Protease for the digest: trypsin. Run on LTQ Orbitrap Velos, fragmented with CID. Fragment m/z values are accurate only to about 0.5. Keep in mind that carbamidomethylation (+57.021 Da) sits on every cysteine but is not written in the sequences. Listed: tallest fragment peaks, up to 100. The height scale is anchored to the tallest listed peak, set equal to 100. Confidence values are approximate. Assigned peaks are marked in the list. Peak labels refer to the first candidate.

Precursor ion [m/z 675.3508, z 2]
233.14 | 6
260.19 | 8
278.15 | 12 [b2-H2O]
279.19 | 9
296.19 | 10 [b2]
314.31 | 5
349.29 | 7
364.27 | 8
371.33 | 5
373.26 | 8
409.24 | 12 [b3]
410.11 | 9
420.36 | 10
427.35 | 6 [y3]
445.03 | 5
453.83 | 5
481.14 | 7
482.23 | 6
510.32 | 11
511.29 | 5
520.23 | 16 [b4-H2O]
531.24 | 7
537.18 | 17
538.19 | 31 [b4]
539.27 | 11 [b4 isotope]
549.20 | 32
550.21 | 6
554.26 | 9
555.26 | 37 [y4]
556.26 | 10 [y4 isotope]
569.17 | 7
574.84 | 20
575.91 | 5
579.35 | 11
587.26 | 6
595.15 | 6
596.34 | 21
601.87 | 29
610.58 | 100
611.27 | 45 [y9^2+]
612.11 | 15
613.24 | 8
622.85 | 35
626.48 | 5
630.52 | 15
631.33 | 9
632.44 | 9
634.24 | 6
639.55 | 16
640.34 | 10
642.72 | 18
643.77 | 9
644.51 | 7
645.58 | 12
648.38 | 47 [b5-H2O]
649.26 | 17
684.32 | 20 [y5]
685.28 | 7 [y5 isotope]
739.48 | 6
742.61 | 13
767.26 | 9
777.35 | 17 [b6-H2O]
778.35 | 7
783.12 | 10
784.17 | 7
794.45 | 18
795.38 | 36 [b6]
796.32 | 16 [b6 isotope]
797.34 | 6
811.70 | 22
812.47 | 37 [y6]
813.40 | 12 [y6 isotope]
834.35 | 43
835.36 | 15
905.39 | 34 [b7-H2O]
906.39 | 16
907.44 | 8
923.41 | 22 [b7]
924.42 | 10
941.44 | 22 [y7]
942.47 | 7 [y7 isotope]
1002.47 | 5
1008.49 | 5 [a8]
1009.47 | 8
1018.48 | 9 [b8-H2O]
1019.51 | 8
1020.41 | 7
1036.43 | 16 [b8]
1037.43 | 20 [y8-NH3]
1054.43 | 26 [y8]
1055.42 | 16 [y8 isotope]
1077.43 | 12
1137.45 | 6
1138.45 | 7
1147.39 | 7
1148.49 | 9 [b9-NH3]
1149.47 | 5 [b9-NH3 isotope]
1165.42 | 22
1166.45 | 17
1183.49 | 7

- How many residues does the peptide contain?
  Residues: 10.

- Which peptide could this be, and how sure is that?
  ER(+10.01)LEQEQLER(+10.01)
Reliability: 0.99